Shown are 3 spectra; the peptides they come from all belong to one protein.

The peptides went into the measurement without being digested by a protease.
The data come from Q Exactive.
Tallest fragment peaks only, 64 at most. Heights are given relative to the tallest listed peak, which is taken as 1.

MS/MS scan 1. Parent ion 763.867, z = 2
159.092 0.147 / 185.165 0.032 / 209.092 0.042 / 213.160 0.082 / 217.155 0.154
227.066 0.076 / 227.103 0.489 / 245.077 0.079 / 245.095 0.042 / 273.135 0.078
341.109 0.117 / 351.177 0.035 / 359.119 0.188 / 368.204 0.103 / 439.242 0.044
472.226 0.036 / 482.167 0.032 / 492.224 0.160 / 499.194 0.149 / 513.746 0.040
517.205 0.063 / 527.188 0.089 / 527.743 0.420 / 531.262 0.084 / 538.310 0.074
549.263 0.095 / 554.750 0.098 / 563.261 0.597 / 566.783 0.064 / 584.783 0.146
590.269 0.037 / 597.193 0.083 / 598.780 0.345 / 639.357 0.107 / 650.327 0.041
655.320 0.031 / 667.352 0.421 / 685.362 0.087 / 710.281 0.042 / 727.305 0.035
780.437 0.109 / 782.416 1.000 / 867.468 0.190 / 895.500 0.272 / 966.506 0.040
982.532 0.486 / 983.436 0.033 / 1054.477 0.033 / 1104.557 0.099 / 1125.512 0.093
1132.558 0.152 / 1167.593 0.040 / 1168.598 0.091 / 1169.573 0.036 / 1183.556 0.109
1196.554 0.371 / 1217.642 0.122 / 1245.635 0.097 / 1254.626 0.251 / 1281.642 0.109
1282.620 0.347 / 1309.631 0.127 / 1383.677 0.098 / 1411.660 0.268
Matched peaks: 685.362 (y6), 782.416 (y7), 895.500 (y8), 982.532 (y9), 245.077 (b2), 359.119 (b3), 1183.556 (b10), 1282.620 (b11), 1411.660 (b12), 227.103 (y2-18), 667.352 (y6-18), 227.066 (b2-18), 341.109 (b3-18), 527.188 (b4-18), 727.305 (b6-18), 1254.626 (a11), 368.204 (internal-PNR), 439.242 (internal-PNRA), 538.310 (internal-PNRAV), 159.092 (Imm-W)
Top hit: EDNWSLPNRAVEP
Confidence in the match: 0.99
Alternatives: none close

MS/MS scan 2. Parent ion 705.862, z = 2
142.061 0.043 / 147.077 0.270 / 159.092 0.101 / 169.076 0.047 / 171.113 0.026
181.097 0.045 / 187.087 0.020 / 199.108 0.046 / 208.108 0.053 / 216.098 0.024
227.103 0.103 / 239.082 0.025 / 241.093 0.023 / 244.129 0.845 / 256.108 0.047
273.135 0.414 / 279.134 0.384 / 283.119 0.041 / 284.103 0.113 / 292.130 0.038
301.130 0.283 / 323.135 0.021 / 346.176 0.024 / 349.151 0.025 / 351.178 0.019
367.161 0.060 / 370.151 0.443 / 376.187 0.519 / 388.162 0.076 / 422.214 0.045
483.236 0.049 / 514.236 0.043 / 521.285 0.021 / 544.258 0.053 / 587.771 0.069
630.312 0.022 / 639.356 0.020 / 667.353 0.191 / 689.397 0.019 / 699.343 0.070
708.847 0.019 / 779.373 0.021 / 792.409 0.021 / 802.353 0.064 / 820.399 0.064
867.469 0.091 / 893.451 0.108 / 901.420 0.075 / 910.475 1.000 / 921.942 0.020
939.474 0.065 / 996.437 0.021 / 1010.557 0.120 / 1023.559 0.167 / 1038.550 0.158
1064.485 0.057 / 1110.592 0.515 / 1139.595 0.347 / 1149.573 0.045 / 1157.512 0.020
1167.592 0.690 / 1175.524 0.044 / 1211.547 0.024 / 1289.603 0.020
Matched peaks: 147.077 (y1), 244.129 (y2), 910.475 (y8), 1023.559 (y9), 1110.592 (y10), 301.130 (b2), 388.162 (b3), 939.474 (b8), 1038.550 (b9), 1167.592 (b10), 227.103 (y2-17), 893.451 (y8-17), 283.119 (b2-18), 284.103 (b2-17), 370.151 (b3-18), 483.236 (b4-18), 1149.573 (b10-18), 273.135 (a2), 1010.557 (a9), 1139.595 (a10), 171.113 (internal-AV), 667.353 (internal-PNRAVE), 159.092 (Imm-W)
Top hit: NWSLPNRAVEPQ
Confidence in the match: 0.99
Alternatives: none close

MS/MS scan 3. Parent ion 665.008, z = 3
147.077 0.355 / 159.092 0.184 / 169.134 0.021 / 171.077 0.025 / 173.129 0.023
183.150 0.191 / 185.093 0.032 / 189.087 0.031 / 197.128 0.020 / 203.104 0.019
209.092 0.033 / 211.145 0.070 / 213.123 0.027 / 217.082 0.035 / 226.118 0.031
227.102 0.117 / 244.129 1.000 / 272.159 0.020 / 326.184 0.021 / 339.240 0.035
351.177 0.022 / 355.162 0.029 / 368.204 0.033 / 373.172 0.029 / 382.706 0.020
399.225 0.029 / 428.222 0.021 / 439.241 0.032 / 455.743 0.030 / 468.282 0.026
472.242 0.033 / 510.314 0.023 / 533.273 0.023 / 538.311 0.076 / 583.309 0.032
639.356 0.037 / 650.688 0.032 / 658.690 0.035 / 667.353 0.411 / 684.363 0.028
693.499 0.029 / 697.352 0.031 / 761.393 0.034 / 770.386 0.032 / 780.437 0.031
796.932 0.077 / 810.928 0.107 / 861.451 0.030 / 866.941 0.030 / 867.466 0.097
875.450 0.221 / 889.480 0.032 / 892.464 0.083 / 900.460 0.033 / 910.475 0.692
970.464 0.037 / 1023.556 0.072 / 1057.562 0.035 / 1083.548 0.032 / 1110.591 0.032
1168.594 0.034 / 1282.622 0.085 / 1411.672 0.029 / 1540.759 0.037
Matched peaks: 147.077 (y1), 244.129 (y2), 373.172 (y3), 472.242 (y4), 910.475 (y8), 455.743 (y8^2), 1023.556 (y9), 1110.591 (y10), 211.145 (b2), 339.240 (b3), 468.282 (b4), 583.309 (b5), 697.352 (b6), 970.464 (b8), 1083.548 (b9), 761.393 (b13^2), 810.928 (b14^2), 875.450 (b15^2), 226.118 (y2-18), 227.102 (y2-17), 355.162 (y3-18), 892.464 (y8-18), 533.273 (b9-18^2), 866.941 (b15-17^2), 183.150 (a2), 368.204 (internal-PNR), 439.241 (internal-PNRA), 538.311 (internal-PNRAV), 667.353 (internal-PNRAVE), 159.092 (Imm-W)
Top hit: PLKEDNWSLPNRAVEPQ
Confidence in the match: 0.99
Alternatives: none close

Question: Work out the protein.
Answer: Phospholipid transfer protein (Pltp, P55065, Mus musculus).

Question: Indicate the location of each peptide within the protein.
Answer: PLKEDNWSLPNRAVEPQ (240-256), EDNWSLPNRAVEP (243-255), NWSLPNRAVEPQ (245-256).

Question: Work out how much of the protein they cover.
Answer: 17 of its 493 residues (3%).